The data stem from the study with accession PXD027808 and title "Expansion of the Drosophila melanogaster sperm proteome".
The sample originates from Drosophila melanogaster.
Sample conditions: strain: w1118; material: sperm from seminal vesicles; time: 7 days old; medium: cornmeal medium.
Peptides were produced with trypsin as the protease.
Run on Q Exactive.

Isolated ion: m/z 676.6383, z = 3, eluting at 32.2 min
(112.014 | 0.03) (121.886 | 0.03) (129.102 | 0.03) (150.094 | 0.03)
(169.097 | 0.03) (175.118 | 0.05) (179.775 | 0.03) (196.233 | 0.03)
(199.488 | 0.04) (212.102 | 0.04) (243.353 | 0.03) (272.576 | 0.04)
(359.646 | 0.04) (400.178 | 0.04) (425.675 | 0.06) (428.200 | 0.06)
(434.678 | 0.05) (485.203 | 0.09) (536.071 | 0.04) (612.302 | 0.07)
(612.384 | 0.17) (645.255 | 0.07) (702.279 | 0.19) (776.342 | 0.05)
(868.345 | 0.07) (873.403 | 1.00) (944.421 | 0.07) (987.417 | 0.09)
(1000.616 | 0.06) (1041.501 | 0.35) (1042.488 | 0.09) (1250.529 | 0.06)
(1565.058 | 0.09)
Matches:
#1 RGN[+0.9840]GSGDGPSTPAPNTEEQR, probability 80%
Measured neutral mass: 2026.893 Da
Fragment ions:
y1: 175.118
y6: 776.342
y7: 873.403
y9: 1041.501
b7: 645.255
b8: 702.279
b9(2+): 400.178
b11: 987.417
y7-H2O(2+): 428.200
b10-H2O: 868.345
b10-H2O(2+): 434.678
b11-H2O(2+): 485.203
internal PA: 169.097
internal PN: 212.102